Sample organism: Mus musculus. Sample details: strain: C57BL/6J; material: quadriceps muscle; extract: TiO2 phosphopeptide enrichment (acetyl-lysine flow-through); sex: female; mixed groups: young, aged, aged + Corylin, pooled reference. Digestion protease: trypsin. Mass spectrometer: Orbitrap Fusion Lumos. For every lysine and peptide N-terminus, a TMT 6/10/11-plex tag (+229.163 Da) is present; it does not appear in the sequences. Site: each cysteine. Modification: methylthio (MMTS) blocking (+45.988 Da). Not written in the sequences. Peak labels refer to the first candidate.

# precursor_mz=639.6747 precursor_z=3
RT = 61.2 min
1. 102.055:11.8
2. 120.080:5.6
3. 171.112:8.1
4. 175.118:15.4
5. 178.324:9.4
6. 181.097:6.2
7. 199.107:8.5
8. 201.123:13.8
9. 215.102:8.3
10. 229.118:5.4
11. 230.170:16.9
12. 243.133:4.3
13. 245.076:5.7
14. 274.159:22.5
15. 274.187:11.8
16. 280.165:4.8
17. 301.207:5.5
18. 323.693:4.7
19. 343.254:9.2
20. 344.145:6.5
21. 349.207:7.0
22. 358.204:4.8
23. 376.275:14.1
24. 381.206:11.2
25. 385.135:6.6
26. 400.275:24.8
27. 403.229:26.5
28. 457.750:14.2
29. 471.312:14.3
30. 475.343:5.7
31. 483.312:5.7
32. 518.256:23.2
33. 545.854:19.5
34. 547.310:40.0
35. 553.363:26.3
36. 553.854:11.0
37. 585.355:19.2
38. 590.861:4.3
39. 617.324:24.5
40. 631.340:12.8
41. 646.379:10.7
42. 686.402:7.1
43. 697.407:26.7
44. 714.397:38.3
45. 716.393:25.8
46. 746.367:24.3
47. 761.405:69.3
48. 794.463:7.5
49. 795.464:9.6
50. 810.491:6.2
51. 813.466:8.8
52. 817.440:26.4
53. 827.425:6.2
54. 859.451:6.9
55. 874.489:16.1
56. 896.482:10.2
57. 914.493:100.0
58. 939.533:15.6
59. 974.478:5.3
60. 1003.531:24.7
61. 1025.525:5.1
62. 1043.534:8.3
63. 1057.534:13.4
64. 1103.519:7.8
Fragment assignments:
- y1, 175.118
- y2, 274.187
- y3, 403.229
- y4, 518.256
- y5, 617.324
- y6, 716.393
- y7, 817.440
- y8, 914.493
- y8²⁺, 457.750
- y9, 1043.534
- b1, 301.207
- b2, 400.275
- b3, 547.310
- b4, 646.379
- b5, 761.405
- b6, 874.489
- b7, 1003.531
- y8-H2O, 896.482
- y9-H2O, 1025.525
- b3-CH4SO, 483.312
- b5-CH4SO, 697.407
- b6-CH4SO, 810.491
- b7-CH4SO, 939.533
- int PT-CO, 171.112
- int PT-H2O, 181.097
- int PT, 199.107
- int TV, 201.123
- int VD, 215.102
- int DL, 229.118
- int LE, 243.133
- int DE, 245.076
- int VDE, 344.145
- imm E, 102.055
- tag ion, 230.170
Match: AVM(ox)VDLEPTVVDEVR, 0.99
Formula: C80[13C]4H142N19[15N]O28S
Precursor mass error: -5.5 ppm
Matched intensity: 64%
Cleavages seen: 14 of 14
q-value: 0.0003
Source protein: Tubulin alpha-8 chain (Tuba8, Q9JJZ2)
Stretches of unproven order: none